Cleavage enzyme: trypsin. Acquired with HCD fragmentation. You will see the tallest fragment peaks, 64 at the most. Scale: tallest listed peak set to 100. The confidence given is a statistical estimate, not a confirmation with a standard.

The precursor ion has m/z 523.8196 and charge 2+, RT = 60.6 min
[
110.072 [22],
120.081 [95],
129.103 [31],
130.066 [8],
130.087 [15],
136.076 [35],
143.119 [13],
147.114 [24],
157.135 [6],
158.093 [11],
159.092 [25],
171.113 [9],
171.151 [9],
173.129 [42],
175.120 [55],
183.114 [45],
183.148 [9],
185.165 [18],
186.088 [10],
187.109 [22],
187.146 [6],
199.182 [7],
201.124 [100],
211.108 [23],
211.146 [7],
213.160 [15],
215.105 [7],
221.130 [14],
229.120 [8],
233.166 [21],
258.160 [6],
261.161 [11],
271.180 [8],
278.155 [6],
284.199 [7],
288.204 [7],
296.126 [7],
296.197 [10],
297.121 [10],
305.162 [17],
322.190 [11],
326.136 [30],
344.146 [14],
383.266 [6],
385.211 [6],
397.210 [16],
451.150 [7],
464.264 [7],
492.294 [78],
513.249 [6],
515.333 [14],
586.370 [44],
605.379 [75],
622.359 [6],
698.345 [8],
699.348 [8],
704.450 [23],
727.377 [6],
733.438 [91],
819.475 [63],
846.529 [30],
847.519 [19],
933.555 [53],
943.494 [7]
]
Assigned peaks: b2 = 201.12; imm F = 120.08; y6 = 733.44; y1 = 175.12; y8 = 933.56; b2-H2O = 183.11; y5 = 586.37; a2 = 173.13; y7 = 846.53; int IF-CO = 233.17; y4 = 515.33; int IF = 261.16; y1-NH3 = 158.09; b3-H2O = 296.20; int AN = 186.09; y2-NH3 = 271.18; y2 = 288.20
Hits:
* ISIFANILR: confident, 99%
PTMs: none; Precursor error: -3.6 ppm; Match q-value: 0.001; Measured neutral mass: 1045.625 Da; Residues whose order the peaks leave open: N6-I7
Likely also present: EVDVIGIFR (2+, m/z 524.30): b2 = 229.12; y2 = 322.19; b3 = 344.15; y4 = 492.29; y5 = 605.38; y6 = 704.45; y7 = 819.48